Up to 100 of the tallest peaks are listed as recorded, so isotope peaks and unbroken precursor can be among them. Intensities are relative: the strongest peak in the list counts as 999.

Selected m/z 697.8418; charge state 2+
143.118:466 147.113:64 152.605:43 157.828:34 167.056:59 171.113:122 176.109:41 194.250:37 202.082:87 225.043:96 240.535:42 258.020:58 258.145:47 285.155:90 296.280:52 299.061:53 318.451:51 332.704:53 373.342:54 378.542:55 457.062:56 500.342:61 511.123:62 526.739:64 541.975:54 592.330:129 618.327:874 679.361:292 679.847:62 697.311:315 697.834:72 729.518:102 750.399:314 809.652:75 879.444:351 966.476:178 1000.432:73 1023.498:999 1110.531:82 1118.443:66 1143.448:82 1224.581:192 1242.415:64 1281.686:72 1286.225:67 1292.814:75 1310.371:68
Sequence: GLNSGSEASATSSVK (confidence 99%)
Chemical formula: C55H95N17O25 | Intensity explained: 52% | Cleavages seen: 9 of 14 | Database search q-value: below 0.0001 | Organism: Mus musculus | Order not shown by the fragments: G1-L2, A10-V14
Ion assignments: 1023.498 is y11, 143.118 is a2, 879.444 is y9, 750.399 is y8, 679.361 is y7, 1224.581 is y13, 966.476 is y10, 592.330 is y6, 171.113 is b2, 285.155 is b3, 202.082 is internal NS, 1110.531 is y12, 147.113 is y1

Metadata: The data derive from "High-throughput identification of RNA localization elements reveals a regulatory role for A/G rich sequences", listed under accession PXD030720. The sample material stems from Mus musculus. Conditions of this sample: material: RNA pull-down eluate from differentiated neuronal cell lysate; extract: desthiobiotinylated RNA affinity purification. Protease used: trypsin. The mass spectrometer used for acquisition was Q Exactive HF. Multiply charged fragments may be listed at their singly charged m/z, since the data were charge-deconvoluted.